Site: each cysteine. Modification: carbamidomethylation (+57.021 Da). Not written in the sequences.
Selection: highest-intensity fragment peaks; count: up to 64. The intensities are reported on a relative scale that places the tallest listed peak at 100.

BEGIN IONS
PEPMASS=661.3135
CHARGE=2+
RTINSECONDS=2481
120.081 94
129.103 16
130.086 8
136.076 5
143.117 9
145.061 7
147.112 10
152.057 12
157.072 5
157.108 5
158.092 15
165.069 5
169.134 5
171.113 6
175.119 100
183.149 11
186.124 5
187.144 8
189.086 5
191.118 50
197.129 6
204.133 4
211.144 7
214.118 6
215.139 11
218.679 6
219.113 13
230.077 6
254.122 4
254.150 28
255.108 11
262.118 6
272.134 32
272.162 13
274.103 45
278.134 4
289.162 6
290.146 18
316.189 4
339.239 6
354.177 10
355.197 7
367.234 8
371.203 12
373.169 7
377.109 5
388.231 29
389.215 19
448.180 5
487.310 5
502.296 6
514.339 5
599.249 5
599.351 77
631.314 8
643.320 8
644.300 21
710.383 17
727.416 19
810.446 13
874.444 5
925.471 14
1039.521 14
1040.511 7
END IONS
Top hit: AFNDM[+15.9949]QPIVDR
Posterior probability: 99%
Could also be: nothing close
Modifications: oxidation on M5; Theoretical neutral mass: 1320.6132 Da; Mass error: -0.6 ppm; Backbone bonds with an ion: 8 of 10; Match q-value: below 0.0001; Protein: Small ribosomal subunit protein bS20 (rpsT, B4F2T3); Protein positions: 50-60; Taxon: Proteus mirabilis; Measured neutral mass: 1320.612 Da; Residues the ladder does not order: A1-F2, N3-D4
Peaks accounted for:
imm. F	120.081
y1-H2O	157.108
y1-NH3	158.092
y1	175.119
internal PI-CO	183.149
a2	191.118
internal PI	211.144
b2	219.113
internal ND	230.077
internal FN	262.118
y2-H2O	272.134
y2	290.146
y3-H2O	371.203
y3	389.215
b4	448.180
y4	502.296
y5	599.351
y6-NH3	710.383
y6	727.416
y7-CH4SO	810.446
y7	874.444
y8-CH4SO	925.471
y9-CH4SO	1039.521

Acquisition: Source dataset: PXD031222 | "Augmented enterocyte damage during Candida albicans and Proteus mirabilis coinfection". The study's record names Candida albicans and Proteus mirabilis HI4320. The digestion used trypsin. The mass spectrometer used for acquisition was Q Exactive HF.